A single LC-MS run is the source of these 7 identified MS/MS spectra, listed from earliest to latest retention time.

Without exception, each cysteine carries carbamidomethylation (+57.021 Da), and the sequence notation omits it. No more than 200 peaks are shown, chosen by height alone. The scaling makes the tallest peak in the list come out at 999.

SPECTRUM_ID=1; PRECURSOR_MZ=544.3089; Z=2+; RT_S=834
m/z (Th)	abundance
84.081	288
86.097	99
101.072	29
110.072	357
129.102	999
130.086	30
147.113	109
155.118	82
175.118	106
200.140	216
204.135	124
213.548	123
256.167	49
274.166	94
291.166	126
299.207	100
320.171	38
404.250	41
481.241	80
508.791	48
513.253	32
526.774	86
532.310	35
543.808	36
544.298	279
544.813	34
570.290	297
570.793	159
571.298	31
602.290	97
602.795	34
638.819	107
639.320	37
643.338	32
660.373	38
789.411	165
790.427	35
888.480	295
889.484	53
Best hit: AKVEQQLSGK (prob. 0.99)
Measured neutral mass: 1086.603 Da
Peak labels:
- y1-H2O, 129.102
- y8, 888.480
- imm K-NH3, 84.081
- b2, 200.140
- y7, 789.411
- y3, 291.166
- y2, 204.135
- y1, 147.113
- b3, 299.207
- imm L/I, 86.097
- y8 isotope, 889.484
- y9 2+, 508.791
- y4, 404.250
- y6, 660.373
- y5, 532.310
- y6-NH3, 643.338
- y1-NH3, 130.086
- imm Q, 101.072

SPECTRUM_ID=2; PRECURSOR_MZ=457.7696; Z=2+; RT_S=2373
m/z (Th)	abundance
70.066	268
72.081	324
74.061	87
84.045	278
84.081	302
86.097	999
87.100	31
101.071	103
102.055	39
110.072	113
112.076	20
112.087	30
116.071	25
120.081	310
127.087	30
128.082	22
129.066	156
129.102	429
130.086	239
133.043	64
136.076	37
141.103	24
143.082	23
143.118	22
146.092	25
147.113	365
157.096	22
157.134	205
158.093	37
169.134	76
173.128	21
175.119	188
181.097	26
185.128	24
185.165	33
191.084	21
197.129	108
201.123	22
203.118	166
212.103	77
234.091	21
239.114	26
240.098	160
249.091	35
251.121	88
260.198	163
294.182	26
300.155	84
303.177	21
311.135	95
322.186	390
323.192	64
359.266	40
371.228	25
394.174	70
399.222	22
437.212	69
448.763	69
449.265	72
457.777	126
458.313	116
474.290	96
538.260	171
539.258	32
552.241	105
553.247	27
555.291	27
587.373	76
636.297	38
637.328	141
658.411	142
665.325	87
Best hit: QQALDVIK (prob. 0.99)
Measured neutral mass: 913.525 Da
Peak labels:
- imm L/I, 86.097
- y1-H2O, 129.102
- y1, 147.113
- imm V, 72.081
- imm K-NH3, 84.081
- imm Q-NH3, 84.045
- y1-NH3, 130.086
- internal AL-CO, 157.134
- b5-H2O, 538.260
- y2, 260.198
- b2-NH3, 240.098
- y6, 658.411
- b6-H2O, 637.328
- a1, 101.071
- y4, 474.290
- b3-NH3, 311.135
- internal ALD, 300.155
- y5, 587.373
- p-H2O 2+ isotope, 449.265
- p-H2O 2+, 448.763
- y3, 359.266
- b5-H2O isotope, 539.258
- imm L/I isotope, 87.100
- b2-H2O, 239.114
- internal AL, 185.128
- internal ALDV, 399.222

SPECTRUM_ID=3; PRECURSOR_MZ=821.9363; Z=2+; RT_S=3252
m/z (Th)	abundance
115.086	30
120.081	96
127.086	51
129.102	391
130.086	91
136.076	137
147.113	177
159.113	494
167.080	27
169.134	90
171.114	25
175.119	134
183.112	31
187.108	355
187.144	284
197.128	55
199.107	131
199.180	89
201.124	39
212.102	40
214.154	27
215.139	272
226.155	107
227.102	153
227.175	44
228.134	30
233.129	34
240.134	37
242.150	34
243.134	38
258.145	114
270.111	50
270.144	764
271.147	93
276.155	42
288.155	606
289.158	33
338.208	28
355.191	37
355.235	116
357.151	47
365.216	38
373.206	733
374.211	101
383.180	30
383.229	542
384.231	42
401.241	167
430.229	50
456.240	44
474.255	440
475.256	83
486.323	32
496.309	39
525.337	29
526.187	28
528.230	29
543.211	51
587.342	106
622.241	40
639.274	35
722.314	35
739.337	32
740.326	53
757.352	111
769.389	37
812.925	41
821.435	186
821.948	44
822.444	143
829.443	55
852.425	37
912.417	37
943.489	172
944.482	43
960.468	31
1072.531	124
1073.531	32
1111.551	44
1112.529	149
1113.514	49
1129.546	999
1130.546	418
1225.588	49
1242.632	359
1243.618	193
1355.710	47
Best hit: SVTLLGENNQITPEK (prob. 0.99)
Measured neutral mass: 1641.858 Da
Peak labels:
- y10, 1129.546
- b3-H2O, 270.144
- y3, 373.206
- b3, 288.155
- b4-H2O, 383.229
- a2, 159.113
- y4, 474.255
- y10 isotope, 1130.546
- y1-H2O, 129.102
- y11, 1242.632
- b2, 187.108
- internal TL-CO, 187.144
- internal TL, 215.139
- y1, 147.113
- y8, 943.489
- b4, 401.241
- internal PE, 227.102
- y10-NH3, 1112.529
- internal TP, 199.107
- y9, 1072.531
- y2-H2O, 258.145
- y5, 587.342
- y3 isotope, 374.211
- b3-H2O isotope, 271.147
- y1-NH3, 130.086
- internal LL-CO, 199.180
- y4 isotope, 475.256
- internal TL-H2O, 197.128
- y7, 829.443
- y11-NH3, 1225.588
- internal NNQ, 357.151
- y12, 1355.710
- y4-H2O, 456.240
- internal LL, 227.175
- y10-H2O, 1111.551
- b4-H2O isotope, 384.231
- y2, 276.155
- p-H2O 2+, 812.925
- b5-H2O, 496.309
- internal VT, 201.124
- internal QI, 242.150
- b3 isotope, 289.158
- y9 isotope, 1073.531
- internal VT-H2O, 183.112
- internal QI-CO, 214.154
- internal LG, 171.114

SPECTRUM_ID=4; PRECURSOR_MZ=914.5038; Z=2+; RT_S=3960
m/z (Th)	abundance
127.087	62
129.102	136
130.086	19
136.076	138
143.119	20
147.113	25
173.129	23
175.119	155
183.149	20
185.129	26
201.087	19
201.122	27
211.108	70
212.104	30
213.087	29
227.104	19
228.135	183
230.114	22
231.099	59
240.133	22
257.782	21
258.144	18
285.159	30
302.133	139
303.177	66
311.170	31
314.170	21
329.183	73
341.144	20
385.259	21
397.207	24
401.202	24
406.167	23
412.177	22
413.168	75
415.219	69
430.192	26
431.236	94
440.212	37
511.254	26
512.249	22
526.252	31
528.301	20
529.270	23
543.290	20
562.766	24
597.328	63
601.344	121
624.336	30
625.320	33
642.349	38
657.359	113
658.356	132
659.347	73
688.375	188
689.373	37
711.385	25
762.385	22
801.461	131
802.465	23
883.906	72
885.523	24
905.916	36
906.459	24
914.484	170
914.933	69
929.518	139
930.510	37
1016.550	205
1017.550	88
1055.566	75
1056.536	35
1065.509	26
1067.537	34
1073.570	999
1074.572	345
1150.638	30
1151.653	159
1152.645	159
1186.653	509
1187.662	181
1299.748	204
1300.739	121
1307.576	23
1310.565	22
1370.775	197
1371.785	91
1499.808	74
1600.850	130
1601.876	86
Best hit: VQTEALLGSQLSGLQQR (prob. 0.99)
Measured neutral mass: 1826.993 Da
Peak labels:
- y10, 1073.570
- y11, 1186.653
- y10 isotope, 1074.572
- y9, 1016.550
- y12, 1299.748
- y13, 1370.775
- y6, 688.375
- b2, 228.135
- y11 isotope, 1187.662
- y1, 175.119
- y8, 929.518
- internal TEA, 302.133
- y7, 801.461
- y15, 1600.850
- y5, 601.344
- y3, 431.236
- y13 isotope, 1371.785
- y9 isotope, 1017.550
- y10-H2O, 1055.566
- y14, 1499.808
- b3, 329.183
- b2-NH3, 211.108
- internal TEAL, 415.219
- y2, 303.177
- internal TE, 231.099
- b6, 642.349
- b4-H2O, 440.212
- y6 isotope, 689.373
- y10-NH3, 1056.536
- b6-NH3, 625.320
- b3-H2O, 311.170
- internal QT-H2O, 212.104
- b6-H2O, 624.336
- internal TE-H2O, 213.087
- internal LS, 201.122
- internal QTEA, 430.192
- internal AL, 185.129
- b5-H2O, 511.254
- b5, 529.270
- y7 isotope, 802.465
- internal LS-CO, 173.129
- internal LGS-H2O, 240.133
- internal QT, 230.114
- internal EAL, 314.170
- internal EA, 201.087
- internal LGS, 258.144

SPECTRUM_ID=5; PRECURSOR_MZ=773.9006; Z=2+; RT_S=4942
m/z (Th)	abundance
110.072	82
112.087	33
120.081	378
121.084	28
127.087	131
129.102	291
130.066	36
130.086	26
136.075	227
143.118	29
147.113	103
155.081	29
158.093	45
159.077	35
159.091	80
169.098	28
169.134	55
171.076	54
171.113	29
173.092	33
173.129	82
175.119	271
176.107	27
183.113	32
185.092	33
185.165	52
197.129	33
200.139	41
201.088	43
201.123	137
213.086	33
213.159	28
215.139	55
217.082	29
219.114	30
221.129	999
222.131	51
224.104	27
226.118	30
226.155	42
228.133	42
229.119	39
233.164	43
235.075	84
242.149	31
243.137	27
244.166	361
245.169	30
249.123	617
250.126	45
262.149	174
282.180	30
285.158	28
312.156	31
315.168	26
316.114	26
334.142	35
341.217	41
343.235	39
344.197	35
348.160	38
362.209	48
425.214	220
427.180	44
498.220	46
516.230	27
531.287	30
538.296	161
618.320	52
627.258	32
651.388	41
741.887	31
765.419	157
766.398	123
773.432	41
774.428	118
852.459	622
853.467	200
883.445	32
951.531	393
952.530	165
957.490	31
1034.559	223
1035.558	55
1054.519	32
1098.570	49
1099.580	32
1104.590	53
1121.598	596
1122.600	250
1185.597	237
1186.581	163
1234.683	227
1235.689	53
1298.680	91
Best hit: TFLSM(ox)VSNLLYSR (prob. 0.99)
Measured neutral mass: 1545.787 Da
Peak labels:
- a2, 221.129
- y7, 852.459
- b2, 249.123
- y10-CH4SO, 1121.598
- y8, 951.531
- imm F, 120.081
- y1, 175.119
- y10-CH4SO isotope, 1122.600
- y10, 1185.597
- y11-CH4SO, 1234.683
- imm Y, 136.075
- y9-CH4SO, 1034.559
- y3, 425.214
- y7 isotope, 853.467
- y2, 262.149
- y8 isotope, 952.530
- y4, 538.296
- y6, 765.419
- internal LS, 201.123
- y11, 1298.680
- internal SM(ox), 235.075
- internal LS-CO, 173.129
- y9-CH4SO isotope, 1035.558
- y11-CH4SO isotope, 1235.689
- b10-H2O, 1104.590
- a2 isotope, 222.131
- y9, 1098.570
- b3, 362.209
- y1-NH3, 158.093
- b2 isotope, 250.126
- internal NL, 228.133
- y5, 651.388
- internal NL-CO, 200.139
- internal NLL, 341.217
- internal LSM(ox), 348.160
- internal SM(ox)V, 334.142
- b3-H2O, 344.197
- imm R-NH3, 112.087
- y9 isotope, 1099.580
- internal LS-H2O, 183.113
- imm F isotope, 121.084
- internal SNL, 315.168

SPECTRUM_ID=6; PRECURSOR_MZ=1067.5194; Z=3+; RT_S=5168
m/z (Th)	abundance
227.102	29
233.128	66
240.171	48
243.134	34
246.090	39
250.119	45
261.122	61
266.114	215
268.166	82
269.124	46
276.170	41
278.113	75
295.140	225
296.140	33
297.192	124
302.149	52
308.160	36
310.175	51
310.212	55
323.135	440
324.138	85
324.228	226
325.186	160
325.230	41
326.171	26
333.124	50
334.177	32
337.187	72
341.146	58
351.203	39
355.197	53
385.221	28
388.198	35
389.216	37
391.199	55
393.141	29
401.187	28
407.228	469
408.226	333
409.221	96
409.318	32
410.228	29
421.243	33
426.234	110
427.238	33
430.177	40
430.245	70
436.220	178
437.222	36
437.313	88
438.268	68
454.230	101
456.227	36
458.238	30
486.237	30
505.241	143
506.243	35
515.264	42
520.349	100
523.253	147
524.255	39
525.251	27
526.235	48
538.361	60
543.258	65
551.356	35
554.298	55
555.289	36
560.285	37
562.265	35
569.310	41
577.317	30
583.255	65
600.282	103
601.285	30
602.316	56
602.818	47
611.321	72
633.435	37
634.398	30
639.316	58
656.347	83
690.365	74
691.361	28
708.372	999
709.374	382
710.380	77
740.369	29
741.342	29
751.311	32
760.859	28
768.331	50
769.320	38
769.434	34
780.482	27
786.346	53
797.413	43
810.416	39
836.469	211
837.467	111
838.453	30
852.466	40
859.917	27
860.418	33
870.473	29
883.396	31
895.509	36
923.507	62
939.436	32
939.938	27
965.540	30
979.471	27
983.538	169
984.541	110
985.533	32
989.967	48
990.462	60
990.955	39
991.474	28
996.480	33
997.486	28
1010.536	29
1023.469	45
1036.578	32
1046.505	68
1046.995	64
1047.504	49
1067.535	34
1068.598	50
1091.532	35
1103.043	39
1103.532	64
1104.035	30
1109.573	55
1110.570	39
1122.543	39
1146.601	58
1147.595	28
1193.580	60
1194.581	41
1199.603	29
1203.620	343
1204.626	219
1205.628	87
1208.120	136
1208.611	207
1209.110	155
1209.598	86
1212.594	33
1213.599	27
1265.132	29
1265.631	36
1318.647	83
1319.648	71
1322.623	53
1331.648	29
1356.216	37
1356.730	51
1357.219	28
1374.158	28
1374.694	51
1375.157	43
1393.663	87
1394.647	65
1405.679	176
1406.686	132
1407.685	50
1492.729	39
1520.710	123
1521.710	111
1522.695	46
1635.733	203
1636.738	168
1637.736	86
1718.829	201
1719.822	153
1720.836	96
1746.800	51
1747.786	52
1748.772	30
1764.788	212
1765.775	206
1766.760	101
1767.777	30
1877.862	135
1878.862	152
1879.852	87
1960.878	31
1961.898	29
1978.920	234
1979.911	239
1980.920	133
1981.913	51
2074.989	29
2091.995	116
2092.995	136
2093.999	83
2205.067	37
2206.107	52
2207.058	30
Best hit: EGPGLSMNPLLLTLEDDSDGYFKPGFPYK (prob. 0.99)
Measured neutral mass: 3199.536 Da
Peak labels:
- y6, 708.372
- y3, 407.228
- b4-H2O, 323.135
- y6 isotope, 709.374
- y10, 1203.620
- y17 isotope, 1979.911
- y17, 1978.920
- internal PLL, 324.228
- y10 isotope, 1204.626
- b3-H2O, 266.114
- y15, 1764.788
- y7, 836.469
- y14, 1635.733
- b5-H2O, 436.220
- y12, 1405.679
- y8, 983.538
- y14 isotope, 1636.738
- internal NPL, 325.186
- y16 isotope, 1878.862
- b6-H2O, 523.253
- y21 2+, 1208.120
- y18 isotope, 2092.995
- y16, 1877.862
- y17 2nd isotope, 1980.920
- y12 isotope, 1406.686
- y13, 1520.710
- y18, 2091.995
- y13 isotope, 1521.710
- y7 isotope, 837.467
- a5, 426.234
- y8 isotope, 984.541
- internal PGLSMN, 600.282
- b5, 454.230
- internal PLLL, 437.313
- y16 2nd isotope, 1879.852
- y10 2nd isotope, 1205.628
- y14 2nd isotope, 1637.736
- b4-H2O isotope, 324.138
- y18 2nd isotope, 2093.999
- y11, 1318.647
- internal PGL, 268.166
- y6 2nd isotope, 710.380
- y5, 611.321
- y11 isotope, 1319.648
- internal FKPG, 430.245
- y18 2+, 1046.505
- internal PY-CO, 233.128
- internal PY, 261.122
- internal PLLLT, 538.361
- y17 2+ isotope, 990.462
- y9, 1146.601
- b4, 341.146
- y10 2+, 602.316
- y4, 554.298
- b11, 1109.573
- b8, 786.346
- internal PGLS, 355.197
- internal PGF, 302.149
- y2, 310.175
- y17 3rd isotope, 1981.913
- y12 2nd isotope, 1407.685
- internal SMN, 333.124
- b8-H2O, 768.331
- y17 2+, 989.967
- y10 2+ isotope, 602.818
- internal PLL isotope, 325.230
- internal FK, 276.170
- internal SMNP, 430.177
- internal MN, 246.090
- b6-H2O isotope, 524.255
- y19 2+, 1103.043
- y17 2+ 2nd isotope, 990.955
- b11 isotope, 1110.570
- b8-NH3, 769.320
- y19, 2205.067
- b5-H2O isotope, 437.222
- y22 2+ isotope, 1265.631
- internal MNPL, 456.227
- internal PGFPY, 562.265
- internal LE, 243.134
- a5 isotope, 427.238
- b10, 996.480
- y16 2+, 939.436
- b9, 883.396
- internal PGLSM, 486.237
- internal PGLSMN isotope, 601.285
- y22 2+, 1265.132
- y21-NH3 2+, 1199.603
- y18-NH3, 2074.989
- y13 2+, 760.859
- b10 isotope, 997.486
- y9 isotope, 1147.595
- y24 2+, 1374.158
- y16 2+ isotope, 939.938

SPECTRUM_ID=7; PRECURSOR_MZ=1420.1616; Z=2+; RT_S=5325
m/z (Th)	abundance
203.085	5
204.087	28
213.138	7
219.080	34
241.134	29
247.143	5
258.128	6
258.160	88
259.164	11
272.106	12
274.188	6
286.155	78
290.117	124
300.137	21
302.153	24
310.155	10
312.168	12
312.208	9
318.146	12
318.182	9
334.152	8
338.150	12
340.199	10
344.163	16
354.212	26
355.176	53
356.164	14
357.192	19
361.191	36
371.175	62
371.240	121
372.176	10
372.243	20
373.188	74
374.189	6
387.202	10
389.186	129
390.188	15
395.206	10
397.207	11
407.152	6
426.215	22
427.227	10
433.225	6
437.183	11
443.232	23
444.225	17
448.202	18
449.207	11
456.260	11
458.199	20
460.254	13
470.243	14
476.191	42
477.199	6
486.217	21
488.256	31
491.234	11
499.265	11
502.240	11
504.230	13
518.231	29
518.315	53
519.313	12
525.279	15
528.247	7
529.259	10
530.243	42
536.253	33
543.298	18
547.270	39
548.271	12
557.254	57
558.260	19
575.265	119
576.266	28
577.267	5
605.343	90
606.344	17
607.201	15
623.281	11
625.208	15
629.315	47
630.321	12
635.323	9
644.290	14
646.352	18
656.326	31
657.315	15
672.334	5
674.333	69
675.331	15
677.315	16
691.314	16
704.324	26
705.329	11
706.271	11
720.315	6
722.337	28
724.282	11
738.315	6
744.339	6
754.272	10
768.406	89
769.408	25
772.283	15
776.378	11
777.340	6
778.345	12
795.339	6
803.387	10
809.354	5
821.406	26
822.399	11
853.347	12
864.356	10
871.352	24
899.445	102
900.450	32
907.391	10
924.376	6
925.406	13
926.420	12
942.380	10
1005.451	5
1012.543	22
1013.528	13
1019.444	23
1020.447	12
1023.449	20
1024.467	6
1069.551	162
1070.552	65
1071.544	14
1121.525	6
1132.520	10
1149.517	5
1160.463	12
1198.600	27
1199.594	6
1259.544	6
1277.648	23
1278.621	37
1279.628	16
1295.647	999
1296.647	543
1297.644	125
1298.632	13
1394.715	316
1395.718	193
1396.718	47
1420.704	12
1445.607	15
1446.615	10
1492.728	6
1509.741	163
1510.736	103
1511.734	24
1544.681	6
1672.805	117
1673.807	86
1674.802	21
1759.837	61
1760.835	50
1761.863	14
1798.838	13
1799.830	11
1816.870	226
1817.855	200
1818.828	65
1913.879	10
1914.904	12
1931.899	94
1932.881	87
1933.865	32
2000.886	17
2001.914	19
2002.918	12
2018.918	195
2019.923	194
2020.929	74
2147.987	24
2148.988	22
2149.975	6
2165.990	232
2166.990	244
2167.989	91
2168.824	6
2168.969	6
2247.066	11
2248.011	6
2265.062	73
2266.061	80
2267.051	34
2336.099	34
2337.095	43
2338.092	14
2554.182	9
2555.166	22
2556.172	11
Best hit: WVSMAVFSDGSYDVPEGLMYSFPVR (prob. 0.99)
Measured neutral mass: 2838.309 Da
Peak labels:
- y11, 1295.647
- y11 isotope, 1296.647
- y12, 1394.715
- y19 isotope, 2166.990
- y19, 2165.990
- y16, 1816.870
- y18, 2018.918
- y18 isotope, 2019.923
- y12 isotope, 1395.718
- y13, 1509.741
- y9, 1069.551
- internal VSMA, 389.186
- y11 2nd isotope, 1297.644
- internal SMA, 290.117
- y3, 371.240
- b5, 575.265
- y14, 1672.805
- y13 isotope, 1510.736
- y7, 899.445
- y17, 1931.899
- y19 2nd isotope, 2167.989
- y5, 605.343
- y6, 768.406
- a2, 258.160
- y14 isotope, 1673.807
- y20 isotope, 2266.061
- b2, 286.155
- y18 2nd isotope, 2020.929
- b3, 373.188
- y20, 2265.062
- b6, 674.333
- y9 isotope, 1070.552
- y15, 1759.837
- b5-H2O, 557.254
- y4, 518.315
- b3-H2O, 355.176
- y15 isotope, 1760.835
- y12 2nd isotope, 1396.718
- y21 isotope, 2337.095
- a5, 547.270
- y11-NH3, 1278.621
- y21, 2336.099
- y20 2nd isotope, 2267.051
- internal SM, 219.080
- y7 isotope, 900.450
- b6-H2O, 656.326
- b5 isotope, 576.266
- y10, 1198.600
- b7, 821.406
- y3-NH3, 354.212
- y6 isotope, 769.408
- internal MAV, 302.153
- y19-H2O, 2147.987
- y13 2nd isotope, 1511.734
- y11-H2O, 1277.648
- y23 isotope, 2555.166
- y19-H2O isotope, 2148.988
- b4-H2O, 486.217
- y14 2nd isotope, 1674.802
- internal VSM-H2O, 300.137
- y3 isotope, 372.243
- b5-H2O isotope, 558.260
- y5 isotope, 606.344
- y11-NH3 isotope, 1279.628
- internal PEGLMY, 691.314
- b13, 1445.607
- b6 isotope, 675.331
- internal VSMA isotope, 390.188
- y21 2nd isotope, 2338.092
- y16-H2O, 1798.838
- b4, 504.230
- a5 isotope, 548.271
- internal VSM, 318.146
- internal SMA-H2O, 272.106
- internal PEGL, 397.207
- y16-H2O isotope, 1799.830
- internal VFSD, 449.207
- y20-H2O, 2247.066
- a2 isotope, 259.164
- y23 2nd isotope, 2556.172
- y17-H2O, 1913.879
- b13 isotope, 1446.615
- b7-H2O, 803.387
- y23, 2554.182
- internal AVF, 318.182
- internal PEGLM, 528.247
- y10 isotope, 1199.594
- b14, 1544.681
- y20-NH3, 2248.011
- y13-NH3, 1492.728
- y19-H2O 2nd isotope, 2149.975
- b3 isotope, 374.189
- y2, 274.188
- internal MA, 203.085
- b5 2nd isotope, 577.267
- b11-H2O, 1149.517
- b9-H2O, 1005.451
- internal VF, 247.143

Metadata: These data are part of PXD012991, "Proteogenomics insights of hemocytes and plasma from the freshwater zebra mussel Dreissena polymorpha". The sample under study is from Dreissena polymorpha. The protease used was trypsin. The peptides were measured on Q Exactive.